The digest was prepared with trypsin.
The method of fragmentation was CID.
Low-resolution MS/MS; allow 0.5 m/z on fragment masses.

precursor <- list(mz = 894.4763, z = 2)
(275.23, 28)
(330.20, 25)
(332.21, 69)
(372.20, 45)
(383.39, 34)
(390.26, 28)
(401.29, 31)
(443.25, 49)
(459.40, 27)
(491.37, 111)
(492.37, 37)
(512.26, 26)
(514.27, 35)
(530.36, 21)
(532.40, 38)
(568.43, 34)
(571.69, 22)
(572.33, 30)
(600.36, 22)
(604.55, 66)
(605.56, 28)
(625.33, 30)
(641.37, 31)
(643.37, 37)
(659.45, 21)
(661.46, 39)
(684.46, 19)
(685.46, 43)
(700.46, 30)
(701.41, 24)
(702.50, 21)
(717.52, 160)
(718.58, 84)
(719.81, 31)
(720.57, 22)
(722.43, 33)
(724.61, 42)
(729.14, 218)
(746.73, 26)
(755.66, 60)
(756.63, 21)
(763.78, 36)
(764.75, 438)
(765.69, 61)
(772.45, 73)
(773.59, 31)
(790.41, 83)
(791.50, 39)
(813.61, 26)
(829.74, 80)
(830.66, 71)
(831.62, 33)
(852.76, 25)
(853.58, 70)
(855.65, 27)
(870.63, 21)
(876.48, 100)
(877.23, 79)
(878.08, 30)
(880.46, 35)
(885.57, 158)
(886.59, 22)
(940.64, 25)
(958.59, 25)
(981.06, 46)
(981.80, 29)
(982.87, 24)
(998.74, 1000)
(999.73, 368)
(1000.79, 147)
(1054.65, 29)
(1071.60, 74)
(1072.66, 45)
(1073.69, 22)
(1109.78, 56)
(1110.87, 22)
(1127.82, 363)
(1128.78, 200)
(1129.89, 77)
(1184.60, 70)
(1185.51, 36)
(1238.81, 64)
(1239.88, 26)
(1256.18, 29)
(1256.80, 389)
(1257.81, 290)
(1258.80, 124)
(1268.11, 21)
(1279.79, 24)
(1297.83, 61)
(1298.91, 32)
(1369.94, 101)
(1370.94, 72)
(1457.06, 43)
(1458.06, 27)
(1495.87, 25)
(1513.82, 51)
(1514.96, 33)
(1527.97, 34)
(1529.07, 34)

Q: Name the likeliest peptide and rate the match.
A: MEASLEEPAILITDKK (confident)

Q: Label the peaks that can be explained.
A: y2 at 275.23 | y3 at 390.26 | y4 at 491.37 | y5 at 604.55 | y6 at 717.52 | y7 at 830.66 | y9 at 998.74 | y10 at 1127.82 | y11 at 1256.80 | y12 at 1369.94 | y13 2+ at 729.14 | y14 at 1527.97 | y14 2+ at 764.75 | b3 at 332.21 | b5 at 532.40 | b6 at 661.46 | b7 at 790.41 | b9 at 958.59 | b10 at 1071.60 | b11 at 1184.60 | b12 at 1297.83 | b14 at 1513.82 | y7-NH3 at 813.61 | y10-H2O at 1109.78 | y11-H2O at 1238.81 | b4-H2O at 401.29 | b5-H2O at 514.27 | b6-H2O at 643.37 | b7-H2O at 772.45 | b12-H2O at 1279.79 | b14-H2O at 1495.87 | p-H2O 2+ at 885.57 | y4 13C at 492.37 | y5 13C at 605.56 | y6 13C at 718.58 | b7-H2O 13C at 773.59 | b7 13C at 791.50 | y7 13C at 831.62 | y9 13C at 999.73 | b10 13C at 1072.66 | y10-H2O 13C at 1110.87 | y10 13C at 1128.78 | b11 13C at 1185.51 | y11-H2O 13C at 1239.88 | y11 13C at 1257.81 | b12 13C at 1298.91 | y12 13C at 1370.94 | b14 13C at 1514.96 | y14 13C at 1529.07

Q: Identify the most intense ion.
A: The annotation at m/z 998.74 is y9, which stands for the last 9 residues (PAILITDKK), charge 1+.

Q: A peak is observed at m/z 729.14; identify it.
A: m/z 729.14 is labelled y13 2+, which refers to the last 13 residues (SLEEPAILITDKK), charge 2+.

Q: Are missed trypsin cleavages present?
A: The missed-cleavage count is 1, with no cut after K15.

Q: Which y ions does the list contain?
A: y2, y3, y4, y5, y6, y7, y9, y10, y11, y12, y13 and y14.